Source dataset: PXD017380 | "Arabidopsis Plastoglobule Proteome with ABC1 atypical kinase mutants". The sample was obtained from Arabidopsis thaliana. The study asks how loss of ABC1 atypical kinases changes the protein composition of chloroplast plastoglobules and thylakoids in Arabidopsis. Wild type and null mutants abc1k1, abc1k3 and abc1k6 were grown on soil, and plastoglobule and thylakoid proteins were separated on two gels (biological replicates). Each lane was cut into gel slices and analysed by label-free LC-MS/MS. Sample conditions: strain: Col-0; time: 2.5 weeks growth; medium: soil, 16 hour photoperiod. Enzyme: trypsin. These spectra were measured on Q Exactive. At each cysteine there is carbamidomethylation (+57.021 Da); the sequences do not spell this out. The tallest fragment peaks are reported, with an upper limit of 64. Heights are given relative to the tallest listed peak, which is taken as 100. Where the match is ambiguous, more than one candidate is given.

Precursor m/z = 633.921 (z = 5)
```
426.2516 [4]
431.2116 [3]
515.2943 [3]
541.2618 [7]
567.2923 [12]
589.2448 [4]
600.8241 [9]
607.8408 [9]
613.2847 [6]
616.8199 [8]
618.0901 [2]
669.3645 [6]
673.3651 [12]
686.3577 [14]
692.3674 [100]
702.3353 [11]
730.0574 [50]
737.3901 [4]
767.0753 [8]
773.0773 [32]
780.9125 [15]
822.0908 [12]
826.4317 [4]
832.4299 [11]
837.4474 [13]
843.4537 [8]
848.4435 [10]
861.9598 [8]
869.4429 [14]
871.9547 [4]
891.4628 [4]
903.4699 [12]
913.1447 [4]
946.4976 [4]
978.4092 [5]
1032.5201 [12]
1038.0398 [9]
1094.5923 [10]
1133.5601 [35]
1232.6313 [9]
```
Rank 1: TDITEAAM(ox)ELGSEKLSQLVTEAYKDAHAK 99%
PTMs: oxidation on M8; Calculated monoisotopic mass: 3164.5547 Da; Intensity explained: 80%; Bonds covered: 17 of 28; Protein's organism: Arabidopsis thaliana
Peak identities: 426.2516 -> y4 | 431.2116 -> b4 | 567.2923 -> y10++ | 613.2847 -> b6-H2O | 616.8199 -> y11++ | 669.3645 -> y6 | 673.3651 -> y12++ | 692.3674 -> y19+++ | 702.3353 -> b7 | 730.0574 -> y20+++ | 737.3901 -> y13++ | 773.0773 -> y21+++ | 780.9125 -> y14++ | 822.0908 -> y22+++ | 832.4299 -> y7 | 837.4474 -> y15++ | 869.4429 -> y24+++ | 903.4699 -> y8 | 978.4092 -> b9 | 1032.5201 -> y9 | 1038.0398 -> y19++ | 1094.5923 -> y20++ | 1133.5601 -> y10 | 1232.6313 -> y11